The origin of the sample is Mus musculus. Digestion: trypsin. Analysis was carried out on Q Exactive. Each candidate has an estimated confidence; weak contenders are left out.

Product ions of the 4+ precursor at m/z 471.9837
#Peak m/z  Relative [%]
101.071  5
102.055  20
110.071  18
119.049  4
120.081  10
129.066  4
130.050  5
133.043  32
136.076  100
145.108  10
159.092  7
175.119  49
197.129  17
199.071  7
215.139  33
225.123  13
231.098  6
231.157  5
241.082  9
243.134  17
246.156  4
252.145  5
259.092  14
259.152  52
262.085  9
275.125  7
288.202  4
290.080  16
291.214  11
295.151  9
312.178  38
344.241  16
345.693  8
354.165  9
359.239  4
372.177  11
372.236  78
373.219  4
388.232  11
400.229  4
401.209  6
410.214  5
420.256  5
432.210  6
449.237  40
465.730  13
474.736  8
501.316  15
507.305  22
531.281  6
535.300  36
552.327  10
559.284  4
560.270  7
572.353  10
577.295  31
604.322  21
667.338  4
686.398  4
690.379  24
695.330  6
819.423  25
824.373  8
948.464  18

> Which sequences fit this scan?
[iTRAQ4plex]-NLYC[Carbamidomethyl]ELEELQHHR (prob. 0.99)

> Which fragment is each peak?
{"imm Q": 101.071, "imm E": 102.055, "imm H": 110.071, "imm C(cam)": 133.043, "imm Y": 136.076, "whole tag": 145.108, "y1+": 175.119, "int(EL-CO)": 215.139, "y3++": 225.123, "int(EE-CO)": 231.098, "a1+": 231.157, "int(EE-H2O)": 241.082, "int(EL)": 243.134, "int(EE)": 259.092, "b1+": 259.152, "int(C[Carbamidomethyl]E-CO)": 262.085, "int(HH)": 275.125, "int(C[Carbamidomethyl]E)": 290.080, "y2-NH3+": 295.151, "y2+": 312.178, "a2+": 344.241, "y5++": 345.693, "int(ELE-H2O)": 354.165, "int(ELE)": 372.177, "b2+": 372.236, "y6-H2O++": 401.209, "y6++": 410.214, "y3-NH3+": 432.210, "y3+": 449.237, "y7-H2O++": 465.730, "y7++": 474.736, "a3+": 507.305, "y8++": 531.281, "b3+": 535.300, "y4-H2O+": 559.284, "y4-NH3+": 560.270, "y4+": 577.295, "a4+": 667.338, "y5+": 690.379, "b4+": 695.330, "y6+": 819.423, "b5+": 824.373, "y7+": 948.464}

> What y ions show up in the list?
y1, y2, y3, y4, y5, y6, y7 and y8.